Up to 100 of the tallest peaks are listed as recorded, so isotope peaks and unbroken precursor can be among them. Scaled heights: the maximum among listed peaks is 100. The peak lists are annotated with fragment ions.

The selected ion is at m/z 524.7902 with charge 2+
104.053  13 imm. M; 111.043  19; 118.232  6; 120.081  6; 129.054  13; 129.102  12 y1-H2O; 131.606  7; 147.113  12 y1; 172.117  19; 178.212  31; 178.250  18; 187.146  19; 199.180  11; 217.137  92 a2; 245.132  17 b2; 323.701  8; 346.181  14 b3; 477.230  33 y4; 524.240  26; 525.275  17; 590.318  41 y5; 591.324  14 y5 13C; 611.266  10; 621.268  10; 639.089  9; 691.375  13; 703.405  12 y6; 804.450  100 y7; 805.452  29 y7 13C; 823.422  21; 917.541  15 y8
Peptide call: MITILSQDK - confident, 99%
PTMs: none | Molecular formula: C45H81N11O15S | Theoretical neutral mass: 1047.5634 Da | Intensity explained: 61% | Bond coverage: 6 of 8 | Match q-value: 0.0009 | Measured neutral mass: 1047.566 Da | Residues whose order the peaks leave open: S6-D8

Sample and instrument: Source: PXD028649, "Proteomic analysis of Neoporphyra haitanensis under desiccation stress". Organism(s): Pyropia haitanensis. Proteolysis was carried out with trypsin. Acquired on Orbitrap Fusion Lumos with HCD.